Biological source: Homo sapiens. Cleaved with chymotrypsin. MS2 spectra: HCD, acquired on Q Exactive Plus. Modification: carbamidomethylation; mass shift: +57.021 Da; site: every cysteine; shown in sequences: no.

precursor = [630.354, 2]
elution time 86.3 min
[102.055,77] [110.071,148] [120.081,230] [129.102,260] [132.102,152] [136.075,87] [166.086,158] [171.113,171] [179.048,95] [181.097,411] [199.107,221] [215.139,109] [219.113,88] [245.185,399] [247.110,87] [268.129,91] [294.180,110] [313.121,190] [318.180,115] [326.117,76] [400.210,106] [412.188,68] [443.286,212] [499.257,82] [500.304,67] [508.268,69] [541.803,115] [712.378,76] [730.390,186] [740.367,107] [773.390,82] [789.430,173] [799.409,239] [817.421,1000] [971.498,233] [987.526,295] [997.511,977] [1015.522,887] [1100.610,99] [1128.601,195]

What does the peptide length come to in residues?
Its length is 11 residues.

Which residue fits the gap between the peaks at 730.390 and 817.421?
The spacing comes out at 87.031. That corresponds to serine (S), residue mass 87.032.

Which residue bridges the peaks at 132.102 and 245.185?
The gap comes to 113.083. The residue that fits is leucine or isoleucine (L/I), residue mass 113.084.

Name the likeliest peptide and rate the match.
VRIMETSPTLL, probability 99%

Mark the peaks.
immonium E (102.055) | y1 (132.102) | PT-CO internal (171.113) | PT-H2O internal (181.097) | PT internal (199.107) | TL internal (215.139) | y2 (245.185) | b7-H2O²⁺ (400.210) | y4 (443.286) | b9-H2O²⁺ (499.257) | b4 (500.304) | b9²⁺ (508.268) | b6-H2O (712.378) | b6 (730.390) | a7 (789.430) | b7-H2O (799.409) | b7 (817.421) | a9 (987.526) | b9-H2O (997.511) | b9 (1015.522) | a10 (1100.610) | b10 (1128.601)

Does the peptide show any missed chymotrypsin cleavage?
1, after L10.

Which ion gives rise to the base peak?
The peak at m/z 817.421 is assigned to b7, which represents the first 7 residues (VRIMETS), charge 1+.

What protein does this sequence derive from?
Rab11 family-interacting protein 5 (RAB11FIP5, Q9BXF6), residues 635 to 645.

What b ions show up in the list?
b4, b6, b7, b9 and b10.